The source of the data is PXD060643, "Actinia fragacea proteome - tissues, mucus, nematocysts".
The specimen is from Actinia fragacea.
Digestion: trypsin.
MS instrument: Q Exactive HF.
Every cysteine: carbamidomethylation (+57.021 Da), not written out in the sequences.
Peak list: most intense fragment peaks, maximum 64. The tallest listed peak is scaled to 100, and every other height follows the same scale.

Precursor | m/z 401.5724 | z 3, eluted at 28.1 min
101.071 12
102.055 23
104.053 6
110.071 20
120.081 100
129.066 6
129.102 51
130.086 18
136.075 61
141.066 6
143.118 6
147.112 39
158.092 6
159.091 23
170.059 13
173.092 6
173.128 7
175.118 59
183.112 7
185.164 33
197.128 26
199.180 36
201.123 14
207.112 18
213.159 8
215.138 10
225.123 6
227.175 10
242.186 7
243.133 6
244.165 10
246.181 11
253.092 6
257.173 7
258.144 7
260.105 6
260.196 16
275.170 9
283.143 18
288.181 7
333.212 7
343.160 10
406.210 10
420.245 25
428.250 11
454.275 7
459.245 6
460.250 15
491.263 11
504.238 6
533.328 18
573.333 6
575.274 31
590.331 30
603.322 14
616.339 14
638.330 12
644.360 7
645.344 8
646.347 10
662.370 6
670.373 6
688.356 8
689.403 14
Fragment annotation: 129.102 (y1-18), 147.112 (y1), 420.245 (y4), 102.055 (imm. E), 130.086 (y1-17), 533.328 (y5), 246.181 (y2), 428.250 (b4), 645.344 (y6-17), 242.186 (b2), 644.360 (y6-18), 333.212 (y3), 662.370 (y6), 670.373 (b6)
Likeliest peptide: LKGEIELSSVK
Confidence: high, 99%
Competing matches: none
Monoisotopic mass: 1201.6918 Da
Precursor error: +3.0 ppm
Share of listed intensity explained: 23%
Protein: Tyrosine-protein kinase (LOC116286656, A0A6P8H119)
Residues: 57-67
Measured neutral mass: 1201.695 Da
Residues whose order the peaks leave open: L1-K2, G3-E4